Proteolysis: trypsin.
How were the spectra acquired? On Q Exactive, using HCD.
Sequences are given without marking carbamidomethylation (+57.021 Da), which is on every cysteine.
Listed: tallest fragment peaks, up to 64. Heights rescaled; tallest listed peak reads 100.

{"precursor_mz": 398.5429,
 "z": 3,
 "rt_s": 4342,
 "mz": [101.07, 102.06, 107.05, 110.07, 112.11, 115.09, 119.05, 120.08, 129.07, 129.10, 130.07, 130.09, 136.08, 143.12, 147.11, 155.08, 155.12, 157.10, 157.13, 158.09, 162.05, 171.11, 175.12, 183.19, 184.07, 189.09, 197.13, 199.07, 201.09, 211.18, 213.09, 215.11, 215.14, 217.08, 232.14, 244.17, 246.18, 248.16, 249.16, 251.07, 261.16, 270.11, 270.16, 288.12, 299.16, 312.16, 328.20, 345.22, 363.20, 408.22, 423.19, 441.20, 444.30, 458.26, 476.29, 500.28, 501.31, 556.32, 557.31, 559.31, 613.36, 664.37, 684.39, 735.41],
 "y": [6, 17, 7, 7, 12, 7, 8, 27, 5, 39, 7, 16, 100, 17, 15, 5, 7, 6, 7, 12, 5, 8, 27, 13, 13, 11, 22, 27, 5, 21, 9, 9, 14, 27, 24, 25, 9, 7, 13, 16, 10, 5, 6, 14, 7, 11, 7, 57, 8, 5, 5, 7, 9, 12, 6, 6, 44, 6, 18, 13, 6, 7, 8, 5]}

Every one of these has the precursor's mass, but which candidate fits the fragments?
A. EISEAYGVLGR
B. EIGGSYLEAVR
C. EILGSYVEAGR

EISEAYGVLGR, choice A. Matched fragment ions of the b and y series: 7 for A, 2 for B and 3 for C.

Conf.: 98%
Fragment matches: 136.08 -> immonium Y; 345.22 -> y3; 501.31 -> y5; 175.12 -> y1; 232.14 -> y2; 102.06 -> a1; 288.12 -> int. SEA; 215.14 -> a2; 158.09 -> y1-NH3; 312.16 -> b3-H2O; 215.11 -> y2-NH3; 444.30 -> y4; 664.37 -> y6; 328.20 -> y3-NH3; 441.20 -> b4-H2O; 735.41 -> y7; 270.11 -> int. SEA-H2O